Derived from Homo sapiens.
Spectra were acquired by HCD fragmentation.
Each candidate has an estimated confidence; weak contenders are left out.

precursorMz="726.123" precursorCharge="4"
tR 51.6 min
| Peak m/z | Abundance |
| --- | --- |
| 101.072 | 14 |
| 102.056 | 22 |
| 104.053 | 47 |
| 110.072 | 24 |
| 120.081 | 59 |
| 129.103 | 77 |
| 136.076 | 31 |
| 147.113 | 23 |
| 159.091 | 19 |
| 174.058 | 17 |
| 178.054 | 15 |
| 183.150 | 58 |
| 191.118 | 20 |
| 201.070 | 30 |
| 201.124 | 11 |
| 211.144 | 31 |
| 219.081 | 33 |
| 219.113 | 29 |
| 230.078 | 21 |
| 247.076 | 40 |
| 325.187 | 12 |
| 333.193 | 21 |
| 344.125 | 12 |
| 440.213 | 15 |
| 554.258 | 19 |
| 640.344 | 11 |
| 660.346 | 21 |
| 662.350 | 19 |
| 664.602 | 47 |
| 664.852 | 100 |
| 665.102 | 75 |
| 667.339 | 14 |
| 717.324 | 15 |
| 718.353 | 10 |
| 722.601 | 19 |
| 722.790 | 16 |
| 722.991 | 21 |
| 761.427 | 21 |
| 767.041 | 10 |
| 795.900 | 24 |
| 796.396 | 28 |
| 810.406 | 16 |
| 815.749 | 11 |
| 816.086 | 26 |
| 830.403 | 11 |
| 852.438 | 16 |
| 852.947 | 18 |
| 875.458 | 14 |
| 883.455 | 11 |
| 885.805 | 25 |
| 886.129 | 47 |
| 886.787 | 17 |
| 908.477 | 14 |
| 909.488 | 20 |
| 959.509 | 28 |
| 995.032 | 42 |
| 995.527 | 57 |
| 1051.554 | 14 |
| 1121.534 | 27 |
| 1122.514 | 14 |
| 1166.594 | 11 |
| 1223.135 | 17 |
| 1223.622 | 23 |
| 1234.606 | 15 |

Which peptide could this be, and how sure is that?
MDPLNDNIATLLHQSSDKFVSELWK, confident, 99%

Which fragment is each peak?
101.072: Q immonium; 102.056: E immonium; 104.053: M immonium; 110.072: H immonium; 120.081: F immonium; 129.103: y1-H2O; 147.113: y1; 159.091: W immonium; 219.081: a2; 247.076: b2; 325.187: int PLN; 333.193: y2; 344.125: b3; 440.213: int DPLN; 554.258: int PLNDN; 662.350: y5; 664.602: y23++++; 664.852: y23++++ isotope; 665.102: y23++++ 2nd isotope; 667.339: int PLNDNI; 718.353: y12-H2O++; 761.427: y6; 795.900: y13++; 796.396: y13++ isotope; 815.749: y21+++; 816.086: y21+++ isotope; 852.438: y14++; 852.947: y14++ isotope; 885.805: y23+++; 908.477: y7; 959.509: y16++; 995.032: y17++; 995.527: y17++ isotope; 1051.554: y18++; 1223.135: y21++